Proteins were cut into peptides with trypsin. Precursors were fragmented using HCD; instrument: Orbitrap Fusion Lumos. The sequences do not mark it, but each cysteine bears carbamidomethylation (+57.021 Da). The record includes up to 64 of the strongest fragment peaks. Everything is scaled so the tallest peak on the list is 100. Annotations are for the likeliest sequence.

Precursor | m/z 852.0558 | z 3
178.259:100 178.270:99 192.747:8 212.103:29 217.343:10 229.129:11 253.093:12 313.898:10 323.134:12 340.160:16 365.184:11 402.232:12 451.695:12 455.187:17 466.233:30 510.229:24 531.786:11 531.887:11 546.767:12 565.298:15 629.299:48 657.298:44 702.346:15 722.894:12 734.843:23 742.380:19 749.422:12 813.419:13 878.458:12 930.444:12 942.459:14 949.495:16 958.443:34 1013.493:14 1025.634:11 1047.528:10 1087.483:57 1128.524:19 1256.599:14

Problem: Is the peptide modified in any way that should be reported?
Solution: Yes, specifically oxidation on M22.

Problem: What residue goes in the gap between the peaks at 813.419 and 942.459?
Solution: A difference of 129.040 is observed; it matches glutamate (E), residue mass 129.043.

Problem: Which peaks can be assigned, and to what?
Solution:
  340.160 internal PNQ
  365.184 y(3)
  402.232 y(4)-CH4SO
  455.187 internal PNQD
  466.233 y(4)
  510.229 b(5)
  565.298 y(5)-CH4SO
  629.299 y(5)
  657.298 b(6)
  742.380 y(6)
  749.422 y(7)-CH4SO
  813.419 y(7)
  878.458 y(8)-CH4SO
  930.444 a(9)
  942.459 y(8)
  949.495 y(9)-CH4SO
  958.443 b(9)
  1013.493 y(9)
  1087.483 b(10)
  1128.524 y(10)

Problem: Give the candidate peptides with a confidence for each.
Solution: GSIHDFPGFEPNQDAEALYTAM[Oxidation]K (confidence 99%)

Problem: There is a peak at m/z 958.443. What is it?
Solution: m/z 958.443 represents b(9), namely the first 9 residues (GSIHDFPGF), charge 1+.

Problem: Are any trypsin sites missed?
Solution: Zero missed sites.

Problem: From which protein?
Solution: Annexin (ANXA6, A0A2I3LXD9, Papio anubis), residues 12 to 34.